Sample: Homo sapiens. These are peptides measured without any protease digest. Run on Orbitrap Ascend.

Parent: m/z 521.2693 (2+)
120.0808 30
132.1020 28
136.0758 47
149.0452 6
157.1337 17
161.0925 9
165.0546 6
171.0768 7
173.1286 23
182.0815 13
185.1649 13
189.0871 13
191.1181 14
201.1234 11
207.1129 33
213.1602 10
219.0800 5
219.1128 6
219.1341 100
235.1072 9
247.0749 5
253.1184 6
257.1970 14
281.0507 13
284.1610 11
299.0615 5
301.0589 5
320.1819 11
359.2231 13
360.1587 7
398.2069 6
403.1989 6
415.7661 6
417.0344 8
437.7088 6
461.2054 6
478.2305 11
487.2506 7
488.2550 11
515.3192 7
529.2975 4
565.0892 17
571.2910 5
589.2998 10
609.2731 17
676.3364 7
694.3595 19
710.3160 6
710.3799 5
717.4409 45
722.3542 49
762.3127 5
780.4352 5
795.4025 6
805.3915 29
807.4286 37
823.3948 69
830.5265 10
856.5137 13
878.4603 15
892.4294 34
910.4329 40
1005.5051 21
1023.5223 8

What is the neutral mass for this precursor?
The value is 1040.524 Da, the product of (m/z − 1.00728) and 2.

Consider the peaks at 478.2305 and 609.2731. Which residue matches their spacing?
The gap amounts to 131.0426; the matching residue is methionine (M) at residue mass 131.0405.

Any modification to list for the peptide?
No reportable modification.

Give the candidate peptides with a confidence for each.
YAKDMLTSL - 0.99

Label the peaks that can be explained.
219.1341 → y2
823.3948 → b7
722.3542 → b6
136.0758 → imm. Y
910.4329 → b8
807.4286 → y7
892.4294 → b8-18
207.1129 → a2
805.3915 → b7-18
132.1020 → y1
694.3595 → a6
609.2731 → b5
878.4603 → y8
189.0871 → int TS
478.2305 → b4
488.2550 → int KDML
201.1234 → y2-18
320.1819 → y3
235.1072 → b2
161.0925 → int TS-28
171.0768 → int TS-18
360.1587 → int DML
403.1989 → b7-18^2
795.4025 → a7
461.2054 → b4-17
219.0800 → int DM-28
247.0749 → int DM

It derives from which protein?
Coiled-coil domain-containing protein 82 (CCDC82, Q8N4S0), residues 369 to 377.

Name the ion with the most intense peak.
The peak at m/z 219.1341 is assigned to y2, which represents the last 2 residues (SL), charge 1+.